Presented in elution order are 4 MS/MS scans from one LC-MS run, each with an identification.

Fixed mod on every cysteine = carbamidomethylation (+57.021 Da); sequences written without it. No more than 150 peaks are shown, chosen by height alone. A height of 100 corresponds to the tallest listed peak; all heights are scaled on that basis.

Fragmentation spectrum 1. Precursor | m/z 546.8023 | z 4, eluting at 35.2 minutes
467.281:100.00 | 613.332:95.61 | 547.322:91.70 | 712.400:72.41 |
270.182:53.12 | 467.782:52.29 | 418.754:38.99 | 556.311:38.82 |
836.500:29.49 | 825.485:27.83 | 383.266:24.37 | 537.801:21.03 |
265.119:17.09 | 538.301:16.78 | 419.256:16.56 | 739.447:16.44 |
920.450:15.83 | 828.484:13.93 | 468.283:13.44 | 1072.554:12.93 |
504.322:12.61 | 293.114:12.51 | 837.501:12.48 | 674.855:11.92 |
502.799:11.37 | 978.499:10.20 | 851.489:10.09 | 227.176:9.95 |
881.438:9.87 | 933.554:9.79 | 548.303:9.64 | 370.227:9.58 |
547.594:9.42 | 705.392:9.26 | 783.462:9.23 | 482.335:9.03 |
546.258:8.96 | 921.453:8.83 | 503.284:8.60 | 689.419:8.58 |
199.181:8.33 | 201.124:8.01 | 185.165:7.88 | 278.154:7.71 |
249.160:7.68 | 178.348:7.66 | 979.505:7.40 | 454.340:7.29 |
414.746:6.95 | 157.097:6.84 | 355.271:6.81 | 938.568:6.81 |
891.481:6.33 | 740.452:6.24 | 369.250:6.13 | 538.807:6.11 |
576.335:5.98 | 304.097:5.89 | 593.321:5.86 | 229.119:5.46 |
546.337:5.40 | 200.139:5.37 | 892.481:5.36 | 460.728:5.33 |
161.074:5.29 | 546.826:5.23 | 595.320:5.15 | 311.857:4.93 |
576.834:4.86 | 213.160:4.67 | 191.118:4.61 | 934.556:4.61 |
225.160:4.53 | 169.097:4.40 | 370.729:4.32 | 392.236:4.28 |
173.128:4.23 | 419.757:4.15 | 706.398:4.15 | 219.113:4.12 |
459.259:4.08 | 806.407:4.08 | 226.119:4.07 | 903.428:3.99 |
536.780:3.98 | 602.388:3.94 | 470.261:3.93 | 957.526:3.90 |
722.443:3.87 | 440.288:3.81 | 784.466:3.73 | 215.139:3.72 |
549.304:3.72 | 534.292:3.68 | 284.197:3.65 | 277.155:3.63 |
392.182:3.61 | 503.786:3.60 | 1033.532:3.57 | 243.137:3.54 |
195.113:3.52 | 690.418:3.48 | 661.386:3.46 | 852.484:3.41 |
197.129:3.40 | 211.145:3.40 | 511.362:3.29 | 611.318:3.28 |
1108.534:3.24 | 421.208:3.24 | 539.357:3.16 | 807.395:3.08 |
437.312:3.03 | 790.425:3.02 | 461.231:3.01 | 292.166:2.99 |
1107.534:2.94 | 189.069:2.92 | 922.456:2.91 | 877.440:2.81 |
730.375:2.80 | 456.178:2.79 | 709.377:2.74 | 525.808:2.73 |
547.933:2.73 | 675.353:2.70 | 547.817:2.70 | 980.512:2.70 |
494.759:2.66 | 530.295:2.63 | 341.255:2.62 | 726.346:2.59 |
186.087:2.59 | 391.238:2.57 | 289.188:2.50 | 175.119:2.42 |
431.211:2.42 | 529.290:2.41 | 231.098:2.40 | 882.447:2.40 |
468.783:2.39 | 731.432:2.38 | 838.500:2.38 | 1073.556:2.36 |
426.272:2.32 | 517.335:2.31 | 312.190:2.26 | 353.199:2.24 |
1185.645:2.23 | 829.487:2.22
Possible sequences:
#1 YKEISGQNIFAPPPEIKPR 0.99
Precursor mass error: +2.8 ppm
Bonds covered: 11 of 18
Neutral mass: 2183.180 Da
What each peak is: y8^2 (467.28), y8^2+i (467.78), y7^2 (418.75), y7 (836.50), y7^2+i (419.26), y6 (739.45), b8 (920.45), internal PEIK (468.28), y7+i (837.50), b12^2 (674.86), y9^2 (502.80), y8 (933.55), y6^2 (370.23), b8+i (921.45), y6+i (740.45), y10^2 (576.34), b8^2 (460.73), y8^3 (311.86), y10^2+i (576.83), y8+i (934.56), y6^2+i (370.73), y7^2+2i (419.76), b7 (806.41), b8-17 (903.43), b4 (534.29), b9 (1033.53), b3 (421.21), b8^2+i (461.23), b2 (292.17), b8+2i (922.46), b12^2+i (675.35), y1 (175.12), y7+2i (838.50), y8^3+i (312.19)
Probably co-isolated: YEYLDEPDVLKEK, 3+, precursor 547.61. Ions: b2 (293.11), b3 (456.18), y4 (517.34), y6 (731.43), y7 (828.48), y8 (957.53), y9 (1072.55), y10 (1185.65)

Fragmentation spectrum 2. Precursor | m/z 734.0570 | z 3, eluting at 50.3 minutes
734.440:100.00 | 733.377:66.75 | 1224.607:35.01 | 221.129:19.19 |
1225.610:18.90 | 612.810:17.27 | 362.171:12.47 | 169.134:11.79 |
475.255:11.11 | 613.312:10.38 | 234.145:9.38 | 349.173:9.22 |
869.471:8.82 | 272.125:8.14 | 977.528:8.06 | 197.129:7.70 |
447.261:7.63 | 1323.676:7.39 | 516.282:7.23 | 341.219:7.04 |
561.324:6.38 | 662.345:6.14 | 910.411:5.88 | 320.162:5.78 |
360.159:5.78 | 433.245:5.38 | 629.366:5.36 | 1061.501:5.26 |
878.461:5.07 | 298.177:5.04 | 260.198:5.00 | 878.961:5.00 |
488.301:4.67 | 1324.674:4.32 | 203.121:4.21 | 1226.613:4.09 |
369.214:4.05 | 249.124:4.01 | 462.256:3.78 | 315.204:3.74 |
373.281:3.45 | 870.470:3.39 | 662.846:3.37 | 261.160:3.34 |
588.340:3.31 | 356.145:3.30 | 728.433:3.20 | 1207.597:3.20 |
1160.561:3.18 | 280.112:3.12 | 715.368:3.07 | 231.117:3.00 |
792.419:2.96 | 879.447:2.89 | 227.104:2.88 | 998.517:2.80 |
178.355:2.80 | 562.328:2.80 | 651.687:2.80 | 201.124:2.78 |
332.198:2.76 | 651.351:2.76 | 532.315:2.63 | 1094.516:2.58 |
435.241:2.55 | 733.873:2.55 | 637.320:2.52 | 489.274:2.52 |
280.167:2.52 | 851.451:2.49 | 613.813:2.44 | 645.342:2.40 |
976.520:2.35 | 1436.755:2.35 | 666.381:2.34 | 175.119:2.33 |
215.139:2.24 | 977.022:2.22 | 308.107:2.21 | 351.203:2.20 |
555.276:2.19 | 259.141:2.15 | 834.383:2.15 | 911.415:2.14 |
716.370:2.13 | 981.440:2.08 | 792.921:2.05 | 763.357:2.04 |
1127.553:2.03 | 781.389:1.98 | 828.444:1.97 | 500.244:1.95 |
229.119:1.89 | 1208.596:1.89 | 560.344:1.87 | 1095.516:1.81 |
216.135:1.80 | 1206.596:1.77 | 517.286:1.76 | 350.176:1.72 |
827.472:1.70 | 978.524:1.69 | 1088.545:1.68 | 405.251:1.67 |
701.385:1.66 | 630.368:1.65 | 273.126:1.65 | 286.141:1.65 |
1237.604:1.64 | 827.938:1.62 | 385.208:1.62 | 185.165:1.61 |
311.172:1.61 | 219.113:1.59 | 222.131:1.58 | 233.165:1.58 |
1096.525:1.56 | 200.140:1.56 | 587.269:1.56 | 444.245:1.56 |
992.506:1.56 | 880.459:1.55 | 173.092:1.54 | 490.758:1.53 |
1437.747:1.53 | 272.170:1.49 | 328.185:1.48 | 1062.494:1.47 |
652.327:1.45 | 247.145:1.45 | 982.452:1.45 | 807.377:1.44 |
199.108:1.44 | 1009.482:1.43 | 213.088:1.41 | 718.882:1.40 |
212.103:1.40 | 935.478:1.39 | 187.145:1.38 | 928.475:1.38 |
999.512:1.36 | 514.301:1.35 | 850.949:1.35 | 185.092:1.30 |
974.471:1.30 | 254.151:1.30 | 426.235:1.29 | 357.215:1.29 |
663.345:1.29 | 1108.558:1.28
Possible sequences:
#1 TFPVTAFIVPEEPAKEEPAK 0.99
Precursor mass error: +1.3 ppm
Bonds covered: 13 of 19
From protein: Uncharacterized protein (AXX17_At1g09210, A0A178W8C5)
Species: Arabidopsis thaliana
Neutral mass: 2199.149 Da
What each peak is: y11 (1224.61), a2 (221.13), y11+i (1225.61), y11^2 (612.81), y11^2+i (613.31), y8 (869.47), y12 (1323.68), internal PVTAF (516.28), y12^2 (662.35), internal TAF (320.16), internal TAFI (433.25), internal PVTAFI (629.37), y16^2 (878.46), y3-17 (298.18), y16^2+i (878.96), y12+i (1324.67), y11+2i (1226.61), internal PVTA (369.21), b2 (249.12), y3 (315.20), y8+i (870.47), y12^2+i (662.85), internal PEE (356.15), y11-17 (1207.60), b2-18 (231.12), y14^2 (792.42), y9 (998.52), y18^3+i (651.69), y2-17 (201.12), internal AFI (332.20), y18^3 (651.35), y8^2 (435.24), y8-18 (851.45), y11^2+2i (613.81), y18^2 (976.52), y13 (1436.76), y18^2+i (977.02), y5-18 (555.28), y14^2+i (792.92), y10 (1127.55), y15^2+i (828.44), y11-17+i (1208.60), y11-18 (1206.60), internal PVTAF+i (517.29), y6 (701.39), internal PVTAFI+i (630.37), y15^2 (827.94), a2+i (222.13), y2-18 (200.14), y4 (444.25), y9-18^2 (490.76), y13+i (1437.75), internal PEEPAK (652.33), y13^2 (718.88), y9+i (999.51), y4-18 (426.24), y12^2+2i (663.35)

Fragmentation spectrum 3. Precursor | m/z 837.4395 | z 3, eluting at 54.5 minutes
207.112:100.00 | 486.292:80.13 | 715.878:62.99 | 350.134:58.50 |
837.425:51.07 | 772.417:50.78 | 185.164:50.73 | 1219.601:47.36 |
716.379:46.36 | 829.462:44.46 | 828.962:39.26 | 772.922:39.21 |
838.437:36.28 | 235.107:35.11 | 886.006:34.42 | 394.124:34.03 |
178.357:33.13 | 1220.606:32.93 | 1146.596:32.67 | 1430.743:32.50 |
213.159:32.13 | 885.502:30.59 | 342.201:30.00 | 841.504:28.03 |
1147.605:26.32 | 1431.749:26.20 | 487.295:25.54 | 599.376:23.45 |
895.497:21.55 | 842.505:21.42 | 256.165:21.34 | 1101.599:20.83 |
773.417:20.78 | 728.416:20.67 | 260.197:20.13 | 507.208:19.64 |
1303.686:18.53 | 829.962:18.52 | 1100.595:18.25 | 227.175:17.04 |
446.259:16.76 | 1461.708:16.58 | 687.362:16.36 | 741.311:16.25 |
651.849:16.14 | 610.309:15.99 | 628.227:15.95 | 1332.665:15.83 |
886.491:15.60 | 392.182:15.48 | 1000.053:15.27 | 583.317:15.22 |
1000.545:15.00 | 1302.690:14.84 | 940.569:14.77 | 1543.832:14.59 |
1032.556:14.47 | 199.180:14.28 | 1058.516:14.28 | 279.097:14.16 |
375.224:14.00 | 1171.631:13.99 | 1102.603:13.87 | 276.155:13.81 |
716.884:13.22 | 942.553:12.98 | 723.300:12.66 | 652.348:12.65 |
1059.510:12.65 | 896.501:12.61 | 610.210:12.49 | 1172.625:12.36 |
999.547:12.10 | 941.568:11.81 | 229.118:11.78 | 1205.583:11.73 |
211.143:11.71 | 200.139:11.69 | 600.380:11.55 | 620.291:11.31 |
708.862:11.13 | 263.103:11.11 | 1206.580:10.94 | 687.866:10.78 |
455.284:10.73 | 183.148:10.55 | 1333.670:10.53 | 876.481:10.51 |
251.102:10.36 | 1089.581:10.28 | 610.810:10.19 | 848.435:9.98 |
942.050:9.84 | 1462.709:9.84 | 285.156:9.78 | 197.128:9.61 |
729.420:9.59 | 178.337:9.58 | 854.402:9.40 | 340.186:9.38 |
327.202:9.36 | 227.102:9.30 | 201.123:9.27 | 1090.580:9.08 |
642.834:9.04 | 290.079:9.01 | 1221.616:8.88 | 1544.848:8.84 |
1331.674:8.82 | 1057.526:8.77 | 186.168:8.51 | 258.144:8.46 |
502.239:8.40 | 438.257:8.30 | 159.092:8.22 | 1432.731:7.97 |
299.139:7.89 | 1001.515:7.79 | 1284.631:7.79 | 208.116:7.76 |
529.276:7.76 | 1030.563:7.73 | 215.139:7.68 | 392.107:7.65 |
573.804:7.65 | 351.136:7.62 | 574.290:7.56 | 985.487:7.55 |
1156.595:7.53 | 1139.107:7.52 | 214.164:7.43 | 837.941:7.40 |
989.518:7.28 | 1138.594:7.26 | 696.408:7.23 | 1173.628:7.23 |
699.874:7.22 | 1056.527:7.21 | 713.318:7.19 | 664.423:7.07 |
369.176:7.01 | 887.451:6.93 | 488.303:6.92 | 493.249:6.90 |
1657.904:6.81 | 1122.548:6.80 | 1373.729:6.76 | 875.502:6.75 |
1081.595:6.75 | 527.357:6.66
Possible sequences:
#1 SFDYDLIIIGAGVGGHGAALHAVEK 0.99
Precursor mass error: +0.1 ppm
Bonds covered: 19 of 24
Neutral mass: 2509.297 Da
What each peak is: a2 (207.11), y16^2 (715.88), b3 (350.13), y17^2 (772.42), y16^2+i (716.38), y18^2+i (829.46), y18^2 (828.96), y17^2+i (772.92), b2 (235.11), y19^2+i (886.01), internal DYD (394.12), y12 (1146.60), y16 (1430.74), y19^2 (885.50), y12+i (1147.61), y16+i (1431.75), y9 (895.50), internal AAL (256.17), internal DYDL (507.21), y14+i (1303.69), y18^2+2i (829.96), internal LI (227.18), y4 (446.26), y15^2 (687.36), b6 (741.31), y14^2 (651.85), b5 (628.23), internal YDL (392.18), y21^2+i (1000.05), y5 (583.32), y14 (1302.69), y17 (1543.83), y10 (1032.56), internal LI-28 (199.18), internal DY (279.10), y3 (375.22), y2 (276.16), y16^2+2i (716.88), y20^2+i (942.55), b6-18 (723.30), y14^2+i (652.35), y9+i (896.50), b5-18 (610.21), y21^2 (999.55), internal DL (229.12), internal FD (263.10), y15^2+i (687.87), internal DLII (455.28), internal DY-28 (251.10), y11 (1089.58), y20^2 (942.05), internal GAGV (285.16), b7 (854.40), y6-17^2 (340.19), internal DL-28 (201.12), y11+i (1090.58), y14-18^2 (642.83), y17+i (1544.85), y2-18 (258.14), a2+i (208.12), y12^2 (573.80), b3+i (351.14), y23^2 (1138.59), y6 (696.41), y15 (1373.73)
Probably co-isolated: IVECACVIELPELK, 2+, precursor 836.94. Ions: b2 (213.16), y2 (260.20), b3 (342.20), y4 (486.29), y5 (599.38), y6 (728.42), y7 (841.50), y8 (940.57), y9 (1100.60), y10 (1171.63), b11 (1284.63), y11 (1331.67)

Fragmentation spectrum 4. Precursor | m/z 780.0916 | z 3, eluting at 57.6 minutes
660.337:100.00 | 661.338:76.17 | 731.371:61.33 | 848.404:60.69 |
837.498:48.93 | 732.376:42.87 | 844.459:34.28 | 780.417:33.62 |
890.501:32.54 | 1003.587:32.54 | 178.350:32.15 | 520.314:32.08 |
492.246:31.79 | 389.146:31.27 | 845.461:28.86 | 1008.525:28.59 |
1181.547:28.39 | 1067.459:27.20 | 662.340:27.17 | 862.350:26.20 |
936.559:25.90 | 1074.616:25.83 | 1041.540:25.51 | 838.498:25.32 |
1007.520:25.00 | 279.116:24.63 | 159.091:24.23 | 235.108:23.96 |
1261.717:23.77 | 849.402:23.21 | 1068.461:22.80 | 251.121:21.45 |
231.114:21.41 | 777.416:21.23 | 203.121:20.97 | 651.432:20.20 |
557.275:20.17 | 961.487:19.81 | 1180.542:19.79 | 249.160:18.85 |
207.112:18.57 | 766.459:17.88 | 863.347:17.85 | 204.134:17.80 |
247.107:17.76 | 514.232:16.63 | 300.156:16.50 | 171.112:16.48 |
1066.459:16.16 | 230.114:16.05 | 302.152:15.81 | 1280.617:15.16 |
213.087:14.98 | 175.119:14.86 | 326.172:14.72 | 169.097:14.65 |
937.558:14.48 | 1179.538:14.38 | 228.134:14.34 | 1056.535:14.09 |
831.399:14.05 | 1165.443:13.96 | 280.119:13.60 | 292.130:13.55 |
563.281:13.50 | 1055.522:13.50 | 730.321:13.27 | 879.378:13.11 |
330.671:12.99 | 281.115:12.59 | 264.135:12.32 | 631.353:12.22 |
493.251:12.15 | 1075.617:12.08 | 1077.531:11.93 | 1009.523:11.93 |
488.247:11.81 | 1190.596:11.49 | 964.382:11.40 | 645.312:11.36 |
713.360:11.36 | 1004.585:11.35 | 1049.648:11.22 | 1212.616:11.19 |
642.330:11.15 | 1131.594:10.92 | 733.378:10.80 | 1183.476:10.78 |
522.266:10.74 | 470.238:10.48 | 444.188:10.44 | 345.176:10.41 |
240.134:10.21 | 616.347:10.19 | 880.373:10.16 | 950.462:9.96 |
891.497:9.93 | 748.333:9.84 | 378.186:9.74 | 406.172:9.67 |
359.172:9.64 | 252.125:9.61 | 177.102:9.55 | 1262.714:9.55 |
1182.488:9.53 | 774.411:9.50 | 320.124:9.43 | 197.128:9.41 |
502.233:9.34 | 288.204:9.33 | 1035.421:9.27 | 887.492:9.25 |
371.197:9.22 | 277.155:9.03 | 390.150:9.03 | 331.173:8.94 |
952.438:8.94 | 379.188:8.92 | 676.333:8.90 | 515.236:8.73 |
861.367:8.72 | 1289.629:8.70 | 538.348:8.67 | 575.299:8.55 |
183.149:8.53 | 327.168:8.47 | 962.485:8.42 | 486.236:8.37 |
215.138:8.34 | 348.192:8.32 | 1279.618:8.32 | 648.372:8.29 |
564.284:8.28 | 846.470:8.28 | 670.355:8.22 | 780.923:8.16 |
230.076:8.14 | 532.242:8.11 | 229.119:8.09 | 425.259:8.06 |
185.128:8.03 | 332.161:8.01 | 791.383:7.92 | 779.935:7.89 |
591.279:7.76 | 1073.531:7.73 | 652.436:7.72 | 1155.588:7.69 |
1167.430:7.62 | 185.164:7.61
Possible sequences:
#1 YALNEKPFNPDLVADLIHLR 0.90
Precursor mass error: +2.1 ppm
Bonds covered: 13 of 19
Neutral mass: 2337.253 Da
What each peak is: y7 (837.50), y8 (936.56), y7+i (838.50), b2 (235.11), y11 (1261.72), y5 (651.43), a2 (207.11), y6 (766.46), y1 (175.12), y8+i (937.56), a5 (563.28), b9 (1077.53), b11^2 (645.31), y9 (1049.65), y11+i (1262.71), precursor-17^3 (774.41), y2 (288.20), b11 (1289.63), y4 (538.35), b3 (348.19), a5+i (564.28), y3 (425.26), b5 (591.28), y5+i (652.44)

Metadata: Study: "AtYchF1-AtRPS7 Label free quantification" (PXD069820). Sample: Arabidopsis thaliana. Total protein from 11-day-old whole seedlings, chloroform-methanol precipitation, urea lysis, DTT/iodoacetamide, overnight tryptic digestion, C18 desalting; label-free LC-MS/MS on an Orbitrap Fusion Lumos. Sample conditions: material: whole seedlings; time: 11 days old. Cleaved with trypsin. Measured on Orbitrap Fusion Lumos (HCD).